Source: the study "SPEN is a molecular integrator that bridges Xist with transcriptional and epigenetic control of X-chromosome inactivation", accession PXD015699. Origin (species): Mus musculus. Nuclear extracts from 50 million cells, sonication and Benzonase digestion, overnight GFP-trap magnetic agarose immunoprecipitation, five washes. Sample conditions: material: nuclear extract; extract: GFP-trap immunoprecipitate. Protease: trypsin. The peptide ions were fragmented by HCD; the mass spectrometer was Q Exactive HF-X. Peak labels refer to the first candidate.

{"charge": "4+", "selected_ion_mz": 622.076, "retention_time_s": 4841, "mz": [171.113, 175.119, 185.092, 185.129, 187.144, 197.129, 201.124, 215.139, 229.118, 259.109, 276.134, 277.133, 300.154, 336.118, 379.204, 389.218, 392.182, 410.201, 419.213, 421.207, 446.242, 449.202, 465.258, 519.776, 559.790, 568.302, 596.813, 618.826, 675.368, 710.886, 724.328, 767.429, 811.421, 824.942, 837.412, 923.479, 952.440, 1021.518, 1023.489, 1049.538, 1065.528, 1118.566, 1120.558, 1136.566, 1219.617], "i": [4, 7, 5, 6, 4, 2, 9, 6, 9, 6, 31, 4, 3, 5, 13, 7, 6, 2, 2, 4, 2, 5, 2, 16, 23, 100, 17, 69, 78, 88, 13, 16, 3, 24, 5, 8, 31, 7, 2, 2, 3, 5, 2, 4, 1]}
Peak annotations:
- y(1) +R, 175.119
- y(10)++, 519.776
- y(11)++ +P, 568.302
- y(11)+++, 379.204
- y(12)++ +T, 618.826
- y(13)++ +I, 675.368
- y(14)++ +A, 710.886
- y(15)++ +I, 767.429
- y(16)++ +D, 824.942
- b(2) +FQ, 276.134
- b(3) +I, 389.218
- b(4) +G, 446.242
- b(6) +DY, 724.328
- b(7) +L, 837.412
- b(8) +D, 952.440
- b(9) +I, 1065.528
- b(10) +A, 1136.566
- y(9)-H2O, 923.479
- y(10)-NH3, 1021.518
- y(11)-NH3++, 559.790
- y(12)-NH3, 1219.617
- b(2)-NH3, 259.109
- internal IG, 171.113
- internal PS, 185.092
- internal IA, 185.129
- internal IT-CO, 187.144
- internal IT-H2O, 197.129
- internal LD-CO, 201.124
- internal IT, 215.139
- internal LD, 229.118
- internal DIA, 300.154
- internal GDY, 336.118
- internal DYL, 392.182
- internal TPPN, 410.201
- internal IGDY, 449.202
- internal PPNR, 465.258
Likeliest peptide: FQIGDYLDIAITPPNRAPPSSGR
Chance of being right: 99%
Bond coverage: 12 of 22; Residues the ladder does not order: F1-Q2, D5-Y6, P14-G22